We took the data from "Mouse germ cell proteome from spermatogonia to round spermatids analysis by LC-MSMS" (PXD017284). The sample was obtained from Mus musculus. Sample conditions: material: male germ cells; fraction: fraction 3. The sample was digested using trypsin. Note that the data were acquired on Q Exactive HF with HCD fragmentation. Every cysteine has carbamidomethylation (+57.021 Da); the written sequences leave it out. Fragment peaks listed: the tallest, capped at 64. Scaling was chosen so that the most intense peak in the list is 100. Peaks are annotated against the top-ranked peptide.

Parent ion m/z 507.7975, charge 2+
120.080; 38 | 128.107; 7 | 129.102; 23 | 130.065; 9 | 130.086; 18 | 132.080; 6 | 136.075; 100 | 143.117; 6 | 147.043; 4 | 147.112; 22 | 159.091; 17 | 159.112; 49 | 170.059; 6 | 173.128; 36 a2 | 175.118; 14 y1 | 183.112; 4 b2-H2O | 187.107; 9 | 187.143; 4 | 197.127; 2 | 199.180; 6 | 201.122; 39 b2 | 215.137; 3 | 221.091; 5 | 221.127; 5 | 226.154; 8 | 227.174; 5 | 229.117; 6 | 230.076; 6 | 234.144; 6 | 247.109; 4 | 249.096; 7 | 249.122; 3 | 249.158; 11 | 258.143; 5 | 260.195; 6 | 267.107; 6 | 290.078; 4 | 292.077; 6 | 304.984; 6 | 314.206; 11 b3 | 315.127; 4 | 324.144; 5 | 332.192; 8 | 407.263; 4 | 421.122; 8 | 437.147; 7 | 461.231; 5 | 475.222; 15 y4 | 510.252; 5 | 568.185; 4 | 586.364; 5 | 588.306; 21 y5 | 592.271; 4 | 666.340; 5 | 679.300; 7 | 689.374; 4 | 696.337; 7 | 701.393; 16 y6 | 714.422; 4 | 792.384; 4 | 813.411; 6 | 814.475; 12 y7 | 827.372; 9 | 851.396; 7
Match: SLLLLGNER [0.99]
PTMs: none
Precursor error: -6.4 ppm
Bond coverage: 5 of 8
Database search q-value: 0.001
Protein: tRNA (guanosine(18)-2'-O)-methyltransferase TARBP1 (Tarbp1, E9Q368)
Neutral mass: 1013.580 Da